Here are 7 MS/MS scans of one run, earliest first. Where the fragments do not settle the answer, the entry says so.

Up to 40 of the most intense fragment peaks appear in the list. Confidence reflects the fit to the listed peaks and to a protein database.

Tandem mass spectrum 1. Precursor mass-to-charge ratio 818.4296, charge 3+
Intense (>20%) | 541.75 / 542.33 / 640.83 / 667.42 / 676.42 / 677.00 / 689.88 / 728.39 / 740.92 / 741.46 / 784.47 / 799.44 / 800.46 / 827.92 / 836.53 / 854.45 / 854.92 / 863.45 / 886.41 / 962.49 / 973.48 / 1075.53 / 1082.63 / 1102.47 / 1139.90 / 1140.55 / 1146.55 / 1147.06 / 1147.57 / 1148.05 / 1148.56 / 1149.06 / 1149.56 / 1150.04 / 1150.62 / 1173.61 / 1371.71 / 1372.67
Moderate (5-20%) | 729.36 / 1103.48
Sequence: [TMTpro]-K[TMTpro]SSGNPTAESSAPTPEER - 99%
Mods: a TMTpro tag on the N-terminus and a TMTpro tag on K1 | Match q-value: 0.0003 | Neutral mass: 2452.267 Da
Fragment ions:
541.75,b5^2+
640.83,b7^2+
667.42,b8-H2O^2+
676.42,b8^2+
728.39,y6
729.36,y6 isotope
740.92,b9^2+
784.47,b10^2+
799.44,y7
827.92,b11^2+
854.92,b12-NH3^2+ or b12-H2O^2+
863.45,b12^2+
886.41,y8
962.49,b14^2+
973.48,y9
1075.53,b16^2+
1082.63,b5
1102.47,y10
1103.48,y10 isotope
1140.55,b17^2+
1173.61,y11
1371.71,y13
1372.67,y13 isotope

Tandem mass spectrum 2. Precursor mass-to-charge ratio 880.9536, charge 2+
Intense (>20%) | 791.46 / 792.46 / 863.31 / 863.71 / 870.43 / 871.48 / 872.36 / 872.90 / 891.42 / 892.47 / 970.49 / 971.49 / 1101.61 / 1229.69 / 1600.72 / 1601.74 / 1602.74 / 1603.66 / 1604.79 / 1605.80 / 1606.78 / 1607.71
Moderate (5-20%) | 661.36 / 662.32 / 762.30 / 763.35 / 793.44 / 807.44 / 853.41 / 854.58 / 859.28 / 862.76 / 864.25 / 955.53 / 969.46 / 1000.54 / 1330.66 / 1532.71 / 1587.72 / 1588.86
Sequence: [TMTpro]-GGNGATEPGQGVWAR - 60%
Neutral mass: 1759.893 Da
Fragment ions:
661.36,b5
762.30,b6
763.35,b6 isotope
853.41,y8-NH3
854.58,y8-NH3 isotope
870.43,y8
871.48,precursor-H2O^2+
872.90,precursor-NH3^2+
891.42,b7
892.47,b7 isotope
970.49,b8-H2O

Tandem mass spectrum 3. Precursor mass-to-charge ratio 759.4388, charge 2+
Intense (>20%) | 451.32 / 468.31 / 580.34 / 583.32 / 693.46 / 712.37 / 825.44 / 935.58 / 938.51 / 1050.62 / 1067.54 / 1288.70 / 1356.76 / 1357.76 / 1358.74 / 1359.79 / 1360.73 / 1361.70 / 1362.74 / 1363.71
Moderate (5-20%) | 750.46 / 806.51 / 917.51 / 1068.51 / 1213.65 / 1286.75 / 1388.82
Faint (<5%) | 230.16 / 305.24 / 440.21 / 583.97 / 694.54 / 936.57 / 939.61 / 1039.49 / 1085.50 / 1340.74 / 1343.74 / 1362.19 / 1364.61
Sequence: [TMTpro]-YDELLEK[TMTpro] - 99%
Mods: a TMTpro tag on the N-terminus and a TMTpro tag on K7 | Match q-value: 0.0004 | Neutral mass: 1516.863 Da
Fragment ions:
440.21,a1
451.32,y1
468.31,b1
580.34,y2
583.32,b2
693.46,y3
694.54,y3 isotope
712.37,b3
750.46,precursor-H2O^2+
806.51,y4
825.44,b4
917.51,y5-H2O
935.58,y5
936.57,y5 isotope
938.51,b5
939.61,b5 isotope
1039.49,a6
1050.62,y6
1067.54,b6
1068.51,b6 isotope

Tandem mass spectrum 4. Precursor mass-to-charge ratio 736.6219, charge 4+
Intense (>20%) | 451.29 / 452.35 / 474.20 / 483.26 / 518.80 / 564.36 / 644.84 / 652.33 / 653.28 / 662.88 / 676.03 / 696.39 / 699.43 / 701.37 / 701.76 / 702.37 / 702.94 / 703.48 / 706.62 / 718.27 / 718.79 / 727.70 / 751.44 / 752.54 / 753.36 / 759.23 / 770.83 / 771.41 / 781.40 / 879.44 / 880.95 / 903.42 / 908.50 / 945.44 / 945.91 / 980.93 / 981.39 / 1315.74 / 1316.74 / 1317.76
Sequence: [TMTpro]-SEIFTTAEDNQPSVQIQVYQGER - 90%
Mods: a TMTpro tag on the N-terminus | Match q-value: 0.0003 | Neutral mass: 2942.458 Da
Fragment ions:
644.84,y11-H2O^2+
652.33,y5
653.28,y5 isotope
702.37,y12^2+
751.44,y6
770.83,b11^2+
781.40,b4
879.44,y7
880.95,y15^2+
945.44,y16^2+
981.39,y17^2+

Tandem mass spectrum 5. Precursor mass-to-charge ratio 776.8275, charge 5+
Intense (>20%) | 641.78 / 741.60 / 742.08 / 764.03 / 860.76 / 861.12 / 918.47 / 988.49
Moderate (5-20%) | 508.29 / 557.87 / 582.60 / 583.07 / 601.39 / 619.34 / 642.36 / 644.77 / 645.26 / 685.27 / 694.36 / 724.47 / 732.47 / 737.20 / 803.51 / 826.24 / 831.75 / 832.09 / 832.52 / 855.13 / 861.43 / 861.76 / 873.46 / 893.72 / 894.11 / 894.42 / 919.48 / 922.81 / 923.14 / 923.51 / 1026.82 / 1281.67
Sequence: [TMTpro]-QSVIADPVSVSFGTQQWPHTDDK[TMTpro]PVTK[TMTpro] - 90%
Mods: a TMTpro tag on the N-terminus, a TMTpro tag on K23 and a TMTpro tag on K27 | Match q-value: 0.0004 | Neutral mass: 3879.101 Da
Fragment ions:
508.29,b7^2+
619.34,b3
732.47,b4
764.03,y14^3+
803.51,b5
832.09,y16^3+
861.12,y17^3+
873.46,y10^2+
894.11,y18^3+
918.47,b6
919.48,b6 isotope
923.14,y19^3+
988.49,y21^3+
1026.82,y22^3+
1281.67,y17-H2O^2+

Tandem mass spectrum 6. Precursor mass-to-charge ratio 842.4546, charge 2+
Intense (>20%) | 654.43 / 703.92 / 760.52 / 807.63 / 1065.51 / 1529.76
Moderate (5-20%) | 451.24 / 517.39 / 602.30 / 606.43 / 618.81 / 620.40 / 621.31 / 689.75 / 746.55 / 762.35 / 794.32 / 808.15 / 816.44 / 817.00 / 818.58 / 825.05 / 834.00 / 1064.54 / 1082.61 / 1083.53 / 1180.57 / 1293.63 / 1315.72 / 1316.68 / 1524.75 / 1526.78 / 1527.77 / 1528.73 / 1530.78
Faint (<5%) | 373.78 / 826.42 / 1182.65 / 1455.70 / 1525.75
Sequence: [TMTpro]-SLDWFEVTQVR - 60%
Neutral mass: 1682.895 Da
Fragment ions:
620.40,b3
1064.54,y8
1082.61,b6

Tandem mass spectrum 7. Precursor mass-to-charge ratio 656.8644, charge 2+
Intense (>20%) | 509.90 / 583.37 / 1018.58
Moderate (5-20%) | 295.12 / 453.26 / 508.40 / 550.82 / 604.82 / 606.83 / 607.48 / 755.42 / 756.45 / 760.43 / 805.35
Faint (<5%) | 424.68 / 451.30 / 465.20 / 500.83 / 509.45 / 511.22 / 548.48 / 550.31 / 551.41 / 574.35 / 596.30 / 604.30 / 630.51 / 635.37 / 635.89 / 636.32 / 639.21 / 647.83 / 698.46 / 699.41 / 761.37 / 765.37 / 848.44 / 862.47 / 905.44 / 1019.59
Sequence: [Acetyl]-MSTVSGTRK[TMTpro] - 90%
Mods: acetylation on the N-terminus and a TMTpro tag on K9 | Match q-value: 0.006 | Neutral mass: 1311.714 Da
Fragment ions:
451.30,y1
607.48,y2
647.83,precursor-H2O^2+
765.37,y4
862.47,b8

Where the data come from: Source organism: Streptomyces formicae. Enzymatic digestion was performed using trypsin. Mass spectrometer Orbitrap Eclipse, fragmentation CID. Fragments were measured at unit resolution, so match them within 0.5 m/z.